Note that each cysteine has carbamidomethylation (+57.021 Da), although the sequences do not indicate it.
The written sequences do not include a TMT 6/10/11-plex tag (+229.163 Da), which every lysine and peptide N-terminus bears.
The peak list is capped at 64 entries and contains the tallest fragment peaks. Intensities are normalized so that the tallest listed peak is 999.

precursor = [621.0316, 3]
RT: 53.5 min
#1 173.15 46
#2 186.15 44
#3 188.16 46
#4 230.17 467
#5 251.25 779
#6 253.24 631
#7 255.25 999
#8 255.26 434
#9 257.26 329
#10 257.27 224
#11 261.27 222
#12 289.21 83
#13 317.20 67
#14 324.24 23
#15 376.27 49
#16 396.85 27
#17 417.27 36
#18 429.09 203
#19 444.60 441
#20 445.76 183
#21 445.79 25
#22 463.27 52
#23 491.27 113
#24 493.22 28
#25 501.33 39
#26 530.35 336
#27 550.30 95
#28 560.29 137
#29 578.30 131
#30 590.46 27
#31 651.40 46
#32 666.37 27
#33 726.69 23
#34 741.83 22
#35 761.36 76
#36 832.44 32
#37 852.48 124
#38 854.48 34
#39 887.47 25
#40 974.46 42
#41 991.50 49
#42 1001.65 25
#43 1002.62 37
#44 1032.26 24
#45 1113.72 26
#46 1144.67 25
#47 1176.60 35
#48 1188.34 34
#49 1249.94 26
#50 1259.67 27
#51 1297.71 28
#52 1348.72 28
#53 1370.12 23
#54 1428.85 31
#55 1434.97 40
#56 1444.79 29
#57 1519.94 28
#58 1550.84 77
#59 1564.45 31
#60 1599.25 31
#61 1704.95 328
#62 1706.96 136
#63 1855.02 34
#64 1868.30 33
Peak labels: 230.17 tag ion, 530.35 y(3), 560.29 b(3), 289.21 a(1), 761.36 b(6), 317.20 b(1), 376.27 y(1), 651.40 y(10)++, 974.46 b(9), 501.33 y(6)++, 417.27 a(2), 666.37 b(10)++, 1001.65 y(6)
First choice: SQDGSGVGGKPGK
Confidence: 90%
Elemental formula: C71[13C]12H140N19[15N]3O25 | Monoisotopic mass: 1860.0674 Da | Precursor error: +3.0 ppm | Matched intensity: 18% | Bond coverage: 7 of 12 | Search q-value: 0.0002 | Precursor neutral mass: 1860.073 Da | Order taken from the database: Q2-D3, G4-G6, P11-G12

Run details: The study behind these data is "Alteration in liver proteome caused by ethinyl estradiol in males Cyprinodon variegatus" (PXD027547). The sample was obtained from Cyprinodon variegatus. enzyme=trypsin. Instrument used: LTQ Orbitrap Elite.